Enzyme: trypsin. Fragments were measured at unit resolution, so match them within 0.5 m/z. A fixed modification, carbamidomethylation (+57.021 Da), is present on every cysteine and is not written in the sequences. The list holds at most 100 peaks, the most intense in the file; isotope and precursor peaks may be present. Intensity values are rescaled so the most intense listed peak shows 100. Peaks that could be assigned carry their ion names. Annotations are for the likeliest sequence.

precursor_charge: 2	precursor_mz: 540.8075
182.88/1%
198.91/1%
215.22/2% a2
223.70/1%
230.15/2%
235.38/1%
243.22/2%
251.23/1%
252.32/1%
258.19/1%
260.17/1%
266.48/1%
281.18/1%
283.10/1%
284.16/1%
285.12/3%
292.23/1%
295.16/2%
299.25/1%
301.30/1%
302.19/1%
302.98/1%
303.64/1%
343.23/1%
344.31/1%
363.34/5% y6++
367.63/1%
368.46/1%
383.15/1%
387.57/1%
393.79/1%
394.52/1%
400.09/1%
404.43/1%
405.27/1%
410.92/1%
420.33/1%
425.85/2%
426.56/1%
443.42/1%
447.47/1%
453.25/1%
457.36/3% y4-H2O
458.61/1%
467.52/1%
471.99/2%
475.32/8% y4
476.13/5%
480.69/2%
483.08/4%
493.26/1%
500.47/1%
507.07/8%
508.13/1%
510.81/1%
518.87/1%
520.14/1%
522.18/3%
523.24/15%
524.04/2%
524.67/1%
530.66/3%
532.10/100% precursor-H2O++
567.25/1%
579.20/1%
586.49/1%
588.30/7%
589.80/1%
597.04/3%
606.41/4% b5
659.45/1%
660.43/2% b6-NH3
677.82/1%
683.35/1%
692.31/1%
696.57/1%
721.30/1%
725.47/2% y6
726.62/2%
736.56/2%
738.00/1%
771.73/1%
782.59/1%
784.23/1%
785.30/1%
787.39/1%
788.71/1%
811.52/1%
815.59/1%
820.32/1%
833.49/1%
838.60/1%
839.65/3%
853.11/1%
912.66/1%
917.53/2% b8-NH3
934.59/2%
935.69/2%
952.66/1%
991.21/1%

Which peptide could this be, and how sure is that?
EILHLAQEK
Certainty: near certain, 99%

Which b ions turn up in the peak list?
b5.

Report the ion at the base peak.
m/z 532.10, ion precursor-H2O++, the whole peptide after loss of water.